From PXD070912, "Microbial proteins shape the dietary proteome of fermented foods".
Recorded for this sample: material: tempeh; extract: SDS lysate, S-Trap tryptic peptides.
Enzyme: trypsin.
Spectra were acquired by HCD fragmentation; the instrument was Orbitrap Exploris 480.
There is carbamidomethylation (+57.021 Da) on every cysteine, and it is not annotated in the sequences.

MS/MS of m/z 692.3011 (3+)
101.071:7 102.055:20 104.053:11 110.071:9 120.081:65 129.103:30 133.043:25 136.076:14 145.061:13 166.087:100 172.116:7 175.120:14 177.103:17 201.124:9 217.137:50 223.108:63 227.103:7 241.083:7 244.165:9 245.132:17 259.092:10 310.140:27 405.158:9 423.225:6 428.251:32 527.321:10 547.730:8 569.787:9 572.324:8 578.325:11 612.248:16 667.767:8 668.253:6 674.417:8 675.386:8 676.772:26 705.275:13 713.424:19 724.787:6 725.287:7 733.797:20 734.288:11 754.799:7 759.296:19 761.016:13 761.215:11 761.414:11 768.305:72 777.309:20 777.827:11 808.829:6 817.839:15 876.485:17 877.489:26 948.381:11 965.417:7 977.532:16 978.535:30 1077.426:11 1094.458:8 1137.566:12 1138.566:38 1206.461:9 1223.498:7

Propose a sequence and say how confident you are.
QGQHQQEEEEEGGSVLSGF
Reliability: 0.99

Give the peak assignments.
166.087 -> y1, 223.108 -> y2, 310.140 -> y3, 423.225 -> y4, 965.417 -> b8, 1094.458 -> b9, 547.730 -> b9^2, 1223.498 -> b10, 612.248 -> b10^2, 676.772 -> b11^2, 733.797 -> b13^2, 777.309 -> b14^2, 948.381 -> b8-NH3, 1077.426 -> b9-NH3, 1206.461 -> b10-NH3, 667.767 -> b11-H2O^2, 668.253 -> b11-NH3^2, 724.787 -> b13-H2O^2, 725.287 -> b13-NH3^2, 768.305 -> b14-H2O^2, 817.839 -> b15-H2O^2, 101.071 -> a1, 145.061 -> internal-GS, 201.124 -> internal-LS, 241.083 -> internal-EE-H2O, 259.092 -> internal-EE, 102.055 -> imm E, 110.071 -> imm H, 120.081 -> imm F

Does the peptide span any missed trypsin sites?
None.